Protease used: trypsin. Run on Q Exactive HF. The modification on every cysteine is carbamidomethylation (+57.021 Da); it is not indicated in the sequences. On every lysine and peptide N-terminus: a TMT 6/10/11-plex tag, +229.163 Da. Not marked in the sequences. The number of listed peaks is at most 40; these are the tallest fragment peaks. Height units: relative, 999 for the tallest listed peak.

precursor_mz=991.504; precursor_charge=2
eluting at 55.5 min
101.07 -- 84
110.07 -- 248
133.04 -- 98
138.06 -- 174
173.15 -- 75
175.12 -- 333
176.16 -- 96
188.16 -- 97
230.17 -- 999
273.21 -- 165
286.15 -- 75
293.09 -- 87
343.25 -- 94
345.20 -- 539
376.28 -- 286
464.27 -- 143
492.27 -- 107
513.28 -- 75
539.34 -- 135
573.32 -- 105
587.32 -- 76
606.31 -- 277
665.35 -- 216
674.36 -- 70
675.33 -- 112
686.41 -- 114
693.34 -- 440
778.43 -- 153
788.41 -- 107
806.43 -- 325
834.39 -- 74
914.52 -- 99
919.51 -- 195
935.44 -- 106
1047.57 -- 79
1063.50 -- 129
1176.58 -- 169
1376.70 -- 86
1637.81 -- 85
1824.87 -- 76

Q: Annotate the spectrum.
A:
m/z 101.07: imm(Q)
m/z 133.04: imm(C(cam))
m/z 175.12: y1
m/z 230.17: whole tag
m/z 286.15: y2-NH3
m/z 345.20: b1
m/z 464.27: a2
m/z 492.27: b2
m/z 513.28: y4-NH3
m/z 587.32: y5
m/z 606.31: b3
m/z 665.35: a4
m/z 674.36: y6
m/z 675.33: b4-H2O
m/z 693.34: b4
m/z 778.43: a5
m/z 788.41: b5-H2O
m/z 806.43: b5
m/z 834.39: y7
m/z 919.51: b6
m/z 935.44: y8
m/z 1047.57: b7
m/z 1063.50: y9
m/z 1176.58: y10
m/z 1376.70: y12
m/z 1637.81: y14

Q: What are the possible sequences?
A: DFNSIIQTCSGNIQR
Match probability: 99%

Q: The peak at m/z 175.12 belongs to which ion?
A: The identity of the m/z 175.12 peak is y1: the last residue (R), charge 1+.

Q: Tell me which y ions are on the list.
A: y1, y5, y6, y7, y8, y9, y10, y12 and y14.

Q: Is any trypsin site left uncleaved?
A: Count: 0.